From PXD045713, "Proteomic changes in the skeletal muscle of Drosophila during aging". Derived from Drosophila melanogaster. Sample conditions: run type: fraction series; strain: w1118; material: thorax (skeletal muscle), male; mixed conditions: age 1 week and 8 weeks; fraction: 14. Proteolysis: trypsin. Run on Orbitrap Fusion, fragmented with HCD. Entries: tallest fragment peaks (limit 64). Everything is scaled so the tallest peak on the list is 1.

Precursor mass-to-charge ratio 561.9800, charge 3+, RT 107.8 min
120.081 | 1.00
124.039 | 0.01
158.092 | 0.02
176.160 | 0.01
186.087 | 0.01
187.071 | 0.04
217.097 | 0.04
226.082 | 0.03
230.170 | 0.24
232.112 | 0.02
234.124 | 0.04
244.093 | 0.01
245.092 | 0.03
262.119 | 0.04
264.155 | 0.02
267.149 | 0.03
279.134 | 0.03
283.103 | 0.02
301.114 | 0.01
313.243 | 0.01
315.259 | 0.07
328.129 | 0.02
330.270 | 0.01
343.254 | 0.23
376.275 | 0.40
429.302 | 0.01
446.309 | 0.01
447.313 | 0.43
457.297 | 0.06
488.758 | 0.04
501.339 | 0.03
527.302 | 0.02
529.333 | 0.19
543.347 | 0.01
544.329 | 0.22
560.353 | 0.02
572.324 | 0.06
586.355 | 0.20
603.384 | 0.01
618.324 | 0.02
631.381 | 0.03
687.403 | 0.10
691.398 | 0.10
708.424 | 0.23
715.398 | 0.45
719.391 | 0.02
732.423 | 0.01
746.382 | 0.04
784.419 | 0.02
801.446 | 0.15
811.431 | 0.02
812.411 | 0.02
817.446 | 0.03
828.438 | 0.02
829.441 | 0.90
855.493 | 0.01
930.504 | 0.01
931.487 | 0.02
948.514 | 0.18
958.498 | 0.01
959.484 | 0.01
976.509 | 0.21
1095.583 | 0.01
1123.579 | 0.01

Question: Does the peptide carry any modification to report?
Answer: Modified: yes (a TMT 6/10/11-plex tag on the N-terminus and a TMT 6/10/11-plex tag on K10).

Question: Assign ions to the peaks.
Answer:
  120.081 immonium F
  829.441 b5
  715.398 b4
  447.313 y2
  376.275 y1
  230.170 whole tag
  343.254 b1
  708.424 y4
  544.329 y3-NH3
  976.509 b6
  586.355 b3
  529.333 b2
  948.514 a6
  801.446 a5
  691.398 y4-NH3
  687.403 a4
  315.259 a1
  187.071 int. GE
  262.119 int. NF
  234.124 int. NF-CO
  226.082 int. EN-H2O
  501.339 a2
  283.103 int. GEN-H2O
  812.411 b5-NH3
  811.431 b5-H2O
  158.092 int. NA-CO
  855.493 y5
  301.114 int. GEN
  543.347 y3-H2O
  959.484 b6-NH3
  244.093 int. EN
  186.087 int. NA
  1095.583 a7
  1123.579 b7
  429.302 y2-H2O
  958.498 b6-H2O

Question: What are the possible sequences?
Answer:
- [TMT6plex]-LWGENFFNAK[TMT6plex] | confident, 99%

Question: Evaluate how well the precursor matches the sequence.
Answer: The theoretical value, m/z 561.9802, yields a relative error of -0.3 ppm.